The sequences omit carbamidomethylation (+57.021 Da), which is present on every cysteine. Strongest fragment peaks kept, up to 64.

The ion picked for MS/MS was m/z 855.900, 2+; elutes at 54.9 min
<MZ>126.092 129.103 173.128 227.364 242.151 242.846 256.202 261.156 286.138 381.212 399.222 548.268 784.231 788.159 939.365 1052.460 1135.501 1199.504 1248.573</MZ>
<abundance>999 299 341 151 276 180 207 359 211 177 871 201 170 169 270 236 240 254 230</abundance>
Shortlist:
- IDK(ac)LM(ox)IEM(ox)DGTENK	0.90
PTMs: acetylation on K3, oxidation on M5 and oxidation on M8
Molecular formula: C70H119N17O28S2
Intensity explained: 74%
Fragment ions: 126.092 immonium K(ac)-17 | 129.103 y1-18 | 261.156 y2 | 286.138 DK(ac) internal | 381.212 b3-18 | 399.222 b3 | 548.268 y5 | 939.365 y8 | 1052.460 y9 | 1135.501 y10-64 | 1199.504 y10 | 1248.573 y11-64

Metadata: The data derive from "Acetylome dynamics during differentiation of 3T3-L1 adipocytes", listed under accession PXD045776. This one is from Mus musculus. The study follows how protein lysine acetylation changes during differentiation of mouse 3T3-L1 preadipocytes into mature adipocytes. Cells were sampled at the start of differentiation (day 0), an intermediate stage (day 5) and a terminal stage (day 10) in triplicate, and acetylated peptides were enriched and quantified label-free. The sample: strain: 3T3-L1; material: differentiating adipocyte cells; extract: acetyl-lysine peptide immunoaffinity enrichment. Protease for the digest: trypsin. Measured on Q Exactive HF.